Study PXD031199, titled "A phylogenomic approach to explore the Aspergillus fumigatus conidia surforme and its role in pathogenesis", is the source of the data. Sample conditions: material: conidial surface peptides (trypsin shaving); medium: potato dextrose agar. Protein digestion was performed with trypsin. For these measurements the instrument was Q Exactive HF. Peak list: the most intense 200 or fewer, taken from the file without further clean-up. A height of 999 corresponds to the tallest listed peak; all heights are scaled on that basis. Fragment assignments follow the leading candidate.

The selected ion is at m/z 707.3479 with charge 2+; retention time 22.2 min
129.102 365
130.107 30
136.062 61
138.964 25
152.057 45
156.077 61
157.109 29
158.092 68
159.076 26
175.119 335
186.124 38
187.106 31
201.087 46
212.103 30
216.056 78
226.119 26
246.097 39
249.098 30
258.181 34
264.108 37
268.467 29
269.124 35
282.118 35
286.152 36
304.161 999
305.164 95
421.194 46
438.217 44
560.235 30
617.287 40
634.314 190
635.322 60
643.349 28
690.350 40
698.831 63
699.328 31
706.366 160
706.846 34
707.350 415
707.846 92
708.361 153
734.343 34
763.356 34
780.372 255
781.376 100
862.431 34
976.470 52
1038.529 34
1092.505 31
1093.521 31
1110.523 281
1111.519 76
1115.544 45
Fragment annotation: 304.161 -> y2, 175.119 -> y1, 1110.523 -> b10, 780.372 -> b7, 634.314 -> y5, 781.376 -> b7 iso1, 305.164 -> y2 iso1, 1111.519 -> b10 iso1, 158.092 -> y1-NH3, 698.831 -> parent-NH3++, 635.322 -> y5 iso1, 976.470 -> y8, 421.194 -> b4-NH3, 1115.544 -> y9-NH3, 438.217 -> b4, 617.287 -> y5-NH3, 264.108 -> b3-H2O, 286.152 -> y2-H2O, 282.118 -> b3, 763.356 -> b7-NH3, 862.431 -> y7, 699.328 -> parent-NH3++ iso1, 1092.505 -> b10-H2O, 157.109 -> y1-H2O
Candidate: GSHRNLDSKDER, probability 99%
Mods: none
Chemical formula: C55H92N22O22
Error: +4.0 ppm
Bonds covered: 6 of 11
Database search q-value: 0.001
Precursor neutral mass: 1412.681 Da
Residues the ladder does not order: G1-H3, L6-D7, S8-D10